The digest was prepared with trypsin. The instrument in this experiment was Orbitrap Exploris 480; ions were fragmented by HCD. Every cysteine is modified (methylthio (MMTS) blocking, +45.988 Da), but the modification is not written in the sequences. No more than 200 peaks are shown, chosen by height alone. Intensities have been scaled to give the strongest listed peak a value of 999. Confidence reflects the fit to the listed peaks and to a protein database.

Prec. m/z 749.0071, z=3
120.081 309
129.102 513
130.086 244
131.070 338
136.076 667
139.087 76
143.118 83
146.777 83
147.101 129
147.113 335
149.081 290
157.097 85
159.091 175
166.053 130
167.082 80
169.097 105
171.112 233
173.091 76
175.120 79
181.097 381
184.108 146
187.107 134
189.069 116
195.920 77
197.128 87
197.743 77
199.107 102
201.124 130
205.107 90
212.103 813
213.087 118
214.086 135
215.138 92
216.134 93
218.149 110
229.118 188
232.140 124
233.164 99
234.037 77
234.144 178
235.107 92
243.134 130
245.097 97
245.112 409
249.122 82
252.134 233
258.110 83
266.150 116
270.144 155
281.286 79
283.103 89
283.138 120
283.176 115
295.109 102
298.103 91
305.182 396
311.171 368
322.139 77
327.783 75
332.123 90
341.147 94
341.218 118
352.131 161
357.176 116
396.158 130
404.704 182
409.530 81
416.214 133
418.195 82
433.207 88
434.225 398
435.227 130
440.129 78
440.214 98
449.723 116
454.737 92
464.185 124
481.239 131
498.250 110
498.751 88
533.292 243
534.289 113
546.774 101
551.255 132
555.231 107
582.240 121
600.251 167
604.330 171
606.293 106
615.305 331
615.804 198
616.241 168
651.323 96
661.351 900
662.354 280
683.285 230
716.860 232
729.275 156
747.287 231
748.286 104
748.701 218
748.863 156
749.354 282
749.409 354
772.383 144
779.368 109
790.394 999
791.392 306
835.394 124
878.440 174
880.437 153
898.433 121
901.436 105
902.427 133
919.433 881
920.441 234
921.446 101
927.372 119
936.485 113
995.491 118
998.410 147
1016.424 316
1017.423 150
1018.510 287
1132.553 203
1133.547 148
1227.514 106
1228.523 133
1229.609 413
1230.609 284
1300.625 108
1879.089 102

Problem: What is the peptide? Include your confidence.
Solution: MGYTFM(+15.99)PTAPNVEEGAVEASK
Reliability: very high

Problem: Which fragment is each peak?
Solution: 120.081 -> imm(F) | 129.102 -> y1-H2O | 130.086 -> y1-NH3 | 136.076 -> imm(Y) | 143.118 -> int(AV-CO) | 147.113 -> y1 | 169.097 -> int(AP) | 171.112 -> int(AV) | 173.091 -> int(TA) | 181.097 -> int(PT-H2O) | 184.108 -> int(PN-CO) | 189.069 -> b2 | 199.107 -> int(PT) | 201.124 -> int(VE-CO) | 212.103 -> int(PN) | 216.134 -> y2-H2O | 229.118 -> int(VE) | 234.144 -> y2 | 245.097 -> int(M(+15.99)P) | 249.122 -> int(TF) | 252.134 -> int(PTA-H2O) | 258.110 -> int(EGA) | 270.144 -> int(PTA) | 283.138 -> int(APN) | 295.109 -> int(FM(+15.99)) | 305.182 -> y3 | 311.171 -> int(PNV) | 322.139 -> int(GYT) | 352.131 -> b3 | 357.176 -> int(EGAV) | 396.158 -> int(TFM(+15.99)) | 416.214 -> y4-H2O | 434.225 -> y4 | 435.227 -> y4 isotope | 440.214 -> int(PNVE) | 481.239 -> int(PTAPN) | 533.292 -> y5 | 582.240 -> b5-H2O | 600.251 -> b5 | 604.330 -> y6 | 606.293 -> y12-H2O++ | 615.305 -> y12++ | 615.804 -> y12++ isotope | 661.351 -> y7 | 662.354 -> y7 isotope | 683.285 -> b6-CH4SO | 729.275 -> b6-H2O | 747.287 -> b6 | 748.286 -> b6 isotope | 772.383 -> y8-H2O | 790.394 -> y8 | 791.392 -> y8 isotope | 901.436 -> y9-H2O | 919.433 -> y9 | 920.441 -> y9 isotope | 921.446 -> y9 2nd isotope | 927.372 -> b8-H2O | 998.410 -> b9-H2O | 1016.424 -> b9 | 1017.423 -> b9 isotope | 1018.510 -> y10 | 1132.553 -> y11 | 1133.547 -> y11 isotope | 1227.514 -> b11 | 1228.523 -> b11 isotope | 1229.609 -> y12 | 1230.609 -> y12 isotope | 1300.625 -> y13

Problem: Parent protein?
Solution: Uncharacterized protein (AXG93_1231s1040, A0A176VRN6), residues 154 to 174; it is shared, with other genes numbering 1.

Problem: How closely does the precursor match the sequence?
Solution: The calculated m/z equals 749.0099; accordingly, the error equals -3.7 ppm.

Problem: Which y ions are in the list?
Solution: y1, y2, y3, y4, y5, y6, y7, y8, y9, y10, y11, y12 and y13.